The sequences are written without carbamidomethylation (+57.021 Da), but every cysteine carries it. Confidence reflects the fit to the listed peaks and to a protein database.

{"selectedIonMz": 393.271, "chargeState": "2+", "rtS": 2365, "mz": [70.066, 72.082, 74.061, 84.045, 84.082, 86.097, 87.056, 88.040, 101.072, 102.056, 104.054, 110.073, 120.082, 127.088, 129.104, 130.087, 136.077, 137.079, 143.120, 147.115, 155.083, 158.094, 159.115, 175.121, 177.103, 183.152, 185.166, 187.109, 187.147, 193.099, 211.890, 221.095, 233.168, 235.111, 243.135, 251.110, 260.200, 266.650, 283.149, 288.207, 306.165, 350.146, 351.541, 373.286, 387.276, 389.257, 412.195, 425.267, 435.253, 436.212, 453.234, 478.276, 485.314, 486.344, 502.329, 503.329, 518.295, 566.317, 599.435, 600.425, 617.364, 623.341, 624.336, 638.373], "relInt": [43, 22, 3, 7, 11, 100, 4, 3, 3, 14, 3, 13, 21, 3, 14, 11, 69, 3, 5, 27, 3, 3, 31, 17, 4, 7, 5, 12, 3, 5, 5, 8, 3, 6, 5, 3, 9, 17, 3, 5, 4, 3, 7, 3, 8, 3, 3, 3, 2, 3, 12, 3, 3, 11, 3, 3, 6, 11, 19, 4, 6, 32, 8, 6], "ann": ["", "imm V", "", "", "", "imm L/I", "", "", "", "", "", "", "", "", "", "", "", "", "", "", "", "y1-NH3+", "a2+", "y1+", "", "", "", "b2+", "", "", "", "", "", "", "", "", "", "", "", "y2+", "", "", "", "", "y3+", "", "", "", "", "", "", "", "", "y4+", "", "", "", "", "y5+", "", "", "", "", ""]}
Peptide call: SVIVVLR
Confidence: favoured
Measured neutral mass: 784.527 Da

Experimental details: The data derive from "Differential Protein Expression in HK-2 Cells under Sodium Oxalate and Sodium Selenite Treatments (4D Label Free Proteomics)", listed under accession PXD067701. The sample under study is from Homo sapiens. Digest: trypsin. Data were collected with HCD fragmentation on Q Exactive.